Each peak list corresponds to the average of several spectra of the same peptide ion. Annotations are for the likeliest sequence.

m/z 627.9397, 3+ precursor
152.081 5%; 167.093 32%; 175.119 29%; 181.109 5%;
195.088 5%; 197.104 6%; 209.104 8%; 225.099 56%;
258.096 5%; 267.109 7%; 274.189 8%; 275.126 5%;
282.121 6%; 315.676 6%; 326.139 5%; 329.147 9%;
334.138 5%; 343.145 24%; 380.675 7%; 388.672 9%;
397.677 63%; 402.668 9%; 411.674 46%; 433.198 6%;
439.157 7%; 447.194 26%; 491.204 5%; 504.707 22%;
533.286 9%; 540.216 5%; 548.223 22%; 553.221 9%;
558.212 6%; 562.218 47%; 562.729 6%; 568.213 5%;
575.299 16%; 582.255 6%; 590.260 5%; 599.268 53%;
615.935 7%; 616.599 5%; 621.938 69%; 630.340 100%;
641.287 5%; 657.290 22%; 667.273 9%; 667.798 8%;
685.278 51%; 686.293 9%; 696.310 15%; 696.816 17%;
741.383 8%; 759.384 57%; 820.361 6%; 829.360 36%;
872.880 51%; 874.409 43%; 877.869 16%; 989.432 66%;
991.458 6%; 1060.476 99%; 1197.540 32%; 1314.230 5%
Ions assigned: 175.12 y1 +R, 274.19 y2 +V, 533.29 y4 +C(cam)V, 630.34 y5 +P, 315.68 y5(2+), 759.38 y6 +E, 874.41 y7 +D, 989.43 y8 +D, 1060.48 y9 +A, 1197.54 y10 +H, 599.27 y10(2+), 667.80 y11(2+) +H, 829.36 y13(2+) +H(cam)E, 872.88 y14(2+) +S, 582.26 y14(3+), 225.10 b2 +HS, 548.22 b4 +H(cam)E, 685.28 b5 +H, 343.15 b5(2+), 411.67 b6(2+) +H, 447.19 b7(2+) +A, 504.71 b8(2+) +D, 562.22 b9(2+) +D, 741.38 y6-H2O, 590.26 y10-H2O(2+), 820.36 y13-H2O(2+), 667.27 b5-H2O, 334.14 b5-H2O(2+), 402.67 b6-H2O(2+), 553.22 b9-H2O(2+), 197.10 a2, 657.29 a5, 621.94 parent-H2O(3+), 181.11 int. HA-CO, 209.10 int. HA, 258.10 int. PC(cam), 267.11 int. EH, 275.13 int. HH, 282.12 int. SH(cam), 439.16 int. HADD, 562.73 b9(2+) iso1, 686.29 b5 iso1
Best match: HSH(cam)EHHADDEPC(cam)VVR 0.35; HSHEH(cam)HADDEPC(cam)VVR 0.30; (cam)-HSHEHHADDEPC(cam)VVR 0.15; H(cam)SHEHHADDEPC(cam)VVR 0.10
Too few site-determining ions to place the modification firmly.

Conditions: This sample is of Escherichia coli origin. Precursors were fragmented using HCD.